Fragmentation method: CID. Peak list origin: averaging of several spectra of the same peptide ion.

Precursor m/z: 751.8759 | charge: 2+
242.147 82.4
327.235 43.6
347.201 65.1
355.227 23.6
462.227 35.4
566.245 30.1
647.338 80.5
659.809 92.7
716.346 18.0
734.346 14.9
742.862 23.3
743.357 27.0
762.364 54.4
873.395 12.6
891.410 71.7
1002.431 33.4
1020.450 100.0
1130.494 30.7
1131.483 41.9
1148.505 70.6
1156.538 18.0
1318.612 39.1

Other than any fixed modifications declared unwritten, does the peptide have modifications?
None.

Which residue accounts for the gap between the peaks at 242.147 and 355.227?
The peaks are 113.080 apart, matching leucine or isoleucine (L/I) with residue mass 113.084.

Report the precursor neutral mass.
1501.737 Da. Working: subtract the proton mass 1.00728 from the m/z, then multiply by 2.

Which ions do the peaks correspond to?
- y3, 347.201
- y4, 462.227
- y6, 647.338
- y7, 762.364
- y8, 891.410
- y9, 1020.450
- y10, 1148.505
- y12, 1318.612
- y12^2+, 659.809
- y13^2+, 716.346
- b3, 242.147
- b4, 355.227
- b11, 1156.538
- y8-18, 873.395
- y9-18, 1002.431
- y10-18, 1130.494
- y10-17, 1131.483
- y10-17^2+, 566.245
- a4, 327.235
- p-18^2+, 742.862
- p-17^2+, 743.357

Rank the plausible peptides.
ALGLQEEDGKDATR
Certainty: confident, 99%